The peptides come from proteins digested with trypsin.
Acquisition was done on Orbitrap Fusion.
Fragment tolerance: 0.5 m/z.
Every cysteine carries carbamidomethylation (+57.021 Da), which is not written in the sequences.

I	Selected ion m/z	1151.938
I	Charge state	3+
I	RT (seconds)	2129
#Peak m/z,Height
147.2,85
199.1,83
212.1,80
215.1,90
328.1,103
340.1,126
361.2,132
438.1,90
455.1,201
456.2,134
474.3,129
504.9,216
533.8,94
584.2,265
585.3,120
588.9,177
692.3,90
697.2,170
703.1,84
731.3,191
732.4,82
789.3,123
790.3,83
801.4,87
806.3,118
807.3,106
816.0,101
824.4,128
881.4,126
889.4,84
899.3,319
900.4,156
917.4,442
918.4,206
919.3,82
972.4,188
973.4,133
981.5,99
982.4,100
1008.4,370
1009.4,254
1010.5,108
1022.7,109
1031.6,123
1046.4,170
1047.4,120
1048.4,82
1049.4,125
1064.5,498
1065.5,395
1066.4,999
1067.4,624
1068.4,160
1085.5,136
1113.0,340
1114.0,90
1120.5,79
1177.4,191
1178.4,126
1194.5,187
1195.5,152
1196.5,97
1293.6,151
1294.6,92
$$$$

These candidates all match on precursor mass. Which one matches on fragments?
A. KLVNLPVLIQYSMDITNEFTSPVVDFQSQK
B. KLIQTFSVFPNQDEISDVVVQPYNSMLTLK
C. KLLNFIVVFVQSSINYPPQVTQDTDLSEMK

B fits best. A count of matched b and y ions gives 5 for A, 18 for B and 6 for C.

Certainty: 0.99
Annotation: y9 = 1066.4; y9 M+1 = 1067.4; b9 = 1064.5; b8 = 917.4; b9 M+1 = 1065.5; b5 = 584.2; b8 M+1 = 918.4; y10-NH3 = 1177.4; b6 = 731.3; y10 = 1194.5; b9-H2O = 1046.4; y11 = 1293.6; y3 = 361.2; y4 = 474.3; b14^2 = 824.4; y10-NH3 M+1 = 1178.4; y9-NH3 = 1049.4; y7-NH3 = 789.3; b18^2 = 1031.6; b5 M+1 = 585.3; b9-H2O M+1 = 1047.4; y7 = 806.3; b17^2 = 982.4; y9^2 = 533.8; y11 M+1 = 1294.6; y6 = 692.3; b7-NH3 = 801.4; b6 M+1 = 732.4